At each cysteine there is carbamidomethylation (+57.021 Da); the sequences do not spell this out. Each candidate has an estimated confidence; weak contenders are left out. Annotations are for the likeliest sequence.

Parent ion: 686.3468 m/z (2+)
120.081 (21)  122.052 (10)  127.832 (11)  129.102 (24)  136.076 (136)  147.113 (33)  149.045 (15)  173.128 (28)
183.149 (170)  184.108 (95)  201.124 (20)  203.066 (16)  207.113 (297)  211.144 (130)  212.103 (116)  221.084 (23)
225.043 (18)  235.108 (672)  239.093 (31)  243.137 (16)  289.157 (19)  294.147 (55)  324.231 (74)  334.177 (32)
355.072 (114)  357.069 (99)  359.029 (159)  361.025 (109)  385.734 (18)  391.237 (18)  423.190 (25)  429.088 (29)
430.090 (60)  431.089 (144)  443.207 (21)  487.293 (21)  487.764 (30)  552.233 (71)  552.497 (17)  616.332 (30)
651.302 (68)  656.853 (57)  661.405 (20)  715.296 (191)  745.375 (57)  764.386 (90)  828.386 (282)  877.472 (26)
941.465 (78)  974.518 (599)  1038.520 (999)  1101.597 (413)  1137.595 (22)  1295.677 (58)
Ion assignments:
y1 +K: 147.113
y2 +M(+15.99): 294.147
y3 +E: 423.190
y4 +E: 552.233
y5 +Y: 715.296
y6 +L: 828.386
y7 +L: 941.465
y8 +P: 1038.520
y9 +V: 1137.595
b2 +YA: 235.108
b3 +V: 334.177
y1-H2O: 129.102
y5-CH4SO: 651.302
y6-CH4SO: 764.386
y7-CH4SO: 877.472
y8-CH4SO: 974.518
a2: 207.113
int. PL-CO: 183.149
int. PL: 211.144
int. PLL: 324.231
int. PLLY: 487.293
int. PLLYE: 616.332
int. PLLYEE: 745.375
immonium Y: 136.076
Sequence: YAVPLLYEEM(+15.99)K (99%)
Calculated mass: 1370.6792 Da
Share of listed intensity explained: 70%
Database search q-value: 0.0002
Protein: Ras GTPase-activating-like protein IQGAP1 (LOC113496366, A0A7E5VSN3)
Neutral mass: 1370.679 Da
Order not fixed by the main ion series: Y1-A2

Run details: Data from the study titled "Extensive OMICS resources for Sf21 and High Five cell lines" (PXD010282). Organisms in this study: Spodoptera frugiperda and Trichoplusia ni. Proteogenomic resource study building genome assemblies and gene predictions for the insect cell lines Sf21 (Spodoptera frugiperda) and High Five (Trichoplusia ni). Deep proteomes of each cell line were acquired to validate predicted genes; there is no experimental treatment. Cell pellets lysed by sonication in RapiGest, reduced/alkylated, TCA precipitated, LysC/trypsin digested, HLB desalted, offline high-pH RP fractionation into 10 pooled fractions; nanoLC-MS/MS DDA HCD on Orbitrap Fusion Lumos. Sample details: strain: High Five; material: cells; extract: tryptic peptides, high pH reversed-phase prefractionated; method: MaxQuant Andromeda peak list, HCD FTMS. Protein digestion was performed with trypsin. Fragments with a clear isotope pattern were recalculated as singly charged ions.